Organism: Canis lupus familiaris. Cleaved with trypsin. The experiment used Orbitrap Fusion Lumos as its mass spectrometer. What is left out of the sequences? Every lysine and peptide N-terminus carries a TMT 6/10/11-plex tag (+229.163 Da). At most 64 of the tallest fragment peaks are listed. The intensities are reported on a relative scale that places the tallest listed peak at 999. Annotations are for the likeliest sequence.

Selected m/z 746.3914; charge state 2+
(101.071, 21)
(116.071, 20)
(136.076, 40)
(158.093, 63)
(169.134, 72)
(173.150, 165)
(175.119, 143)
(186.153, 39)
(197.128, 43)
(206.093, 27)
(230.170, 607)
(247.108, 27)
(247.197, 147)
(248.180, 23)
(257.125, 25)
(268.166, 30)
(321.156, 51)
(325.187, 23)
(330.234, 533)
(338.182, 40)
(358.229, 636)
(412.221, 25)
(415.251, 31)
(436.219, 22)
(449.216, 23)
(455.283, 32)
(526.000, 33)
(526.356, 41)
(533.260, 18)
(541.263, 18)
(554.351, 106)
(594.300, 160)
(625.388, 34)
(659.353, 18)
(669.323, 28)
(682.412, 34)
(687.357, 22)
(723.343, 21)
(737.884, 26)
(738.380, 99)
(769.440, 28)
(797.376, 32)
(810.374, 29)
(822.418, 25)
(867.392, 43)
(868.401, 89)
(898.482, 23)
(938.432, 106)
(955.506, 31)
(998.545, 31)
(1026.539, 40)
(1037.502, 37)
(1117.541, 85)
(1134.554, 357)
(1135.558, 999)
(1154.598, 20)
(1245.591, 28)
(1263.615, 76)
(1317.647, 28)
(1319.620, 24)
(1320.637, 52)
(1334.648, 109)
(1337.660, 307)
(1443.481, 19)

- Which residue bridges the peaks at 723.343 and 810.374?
  gap=87.031; residue=serine (S); residue mass=87.032

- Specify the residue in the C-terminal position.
  Residue: arginine (R).

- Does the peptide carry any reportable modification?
  No.

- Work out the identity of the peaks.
  101.071: Imm-Q; 136.076: Imm-Y; 158.093: y1-17; 169.134: PV-28 internal; 175.119: y1; 197.128: PV internal; 230.170: cleaved tag; 257.125: GAQ internal; 268.166: PVA internal; 321.156: y2-17; 325.187: PVAG internal; 330.234: a1; 338.182: y2; 358.229: b1; 412.221: PVAGS internal; 449.216: y3-17; 455.283: b2; 526.356: a3; 541.263: PVAGSE internal; 554.351: b3; 594.300: y5; 625.388: b4; 682.412: b5; 723.343: y6; 737.884: parent-17(2+); 769.440: b6; 810.374: y7; 867.392: y8; 898.482: b7; 938.432: y9; 955.506: b8; 998.545: a9; 1026.539: b9; 1037.502: y10; 1134.554: y11; 1154.598: b10

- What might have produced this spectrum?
  QPVAGSEGAQYR (0.99)

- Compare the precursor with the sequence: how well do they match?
  The m/z should be 746.3913 in theory, so the error is +0.1 ppm.

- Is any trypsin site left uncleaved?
  Zero missed sites.